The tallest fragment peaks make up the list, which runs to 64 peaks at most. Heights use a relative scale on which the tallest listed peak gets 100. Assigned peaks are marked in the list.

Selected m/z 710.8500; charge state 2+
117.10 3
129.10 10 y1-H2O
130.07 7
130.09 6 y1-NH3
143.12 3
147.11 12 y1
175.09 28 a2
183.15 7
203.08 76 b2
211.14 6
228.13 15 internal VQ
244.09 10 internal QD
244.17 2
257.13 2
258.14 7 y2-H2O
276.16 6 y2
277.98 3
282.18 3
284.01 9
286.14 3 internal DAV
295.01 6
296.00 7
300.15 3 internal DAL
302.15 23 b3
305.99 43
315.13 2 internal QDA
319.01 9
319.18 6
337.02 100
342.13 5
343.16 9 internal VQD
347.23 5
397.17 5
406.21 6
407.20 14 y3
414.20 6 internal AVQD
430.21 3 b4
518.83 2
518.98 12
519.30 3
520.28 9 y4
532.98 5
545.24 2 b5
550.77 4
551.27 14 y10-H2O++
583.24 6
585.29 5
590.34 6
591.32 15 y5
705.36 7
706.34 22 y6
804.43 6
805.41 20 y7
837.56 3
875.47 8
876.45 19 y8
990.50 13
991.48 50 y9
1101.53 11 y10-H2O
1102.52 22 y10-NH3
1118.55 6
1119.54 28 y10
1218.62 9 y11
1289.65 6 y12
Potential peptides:
1. MAVQDAVDALMQ(deam)K (probable)
Chemical formula: C59H101N15O21S2 | Precursor mass error: +8.2 ppm | Matched intensity: 59% | Bonds covered: 12 of 12 | Protein: Ran GTPase-activating protein 1 (RANGAP1, P46060) | Location: 488-500 | Organism: Homo sapiens | Neutral mass: 1419.685 Da

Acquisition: Material from Homo sapiens was analysed. Digestion was done with trypsin. Fragment ions were generated by HCD.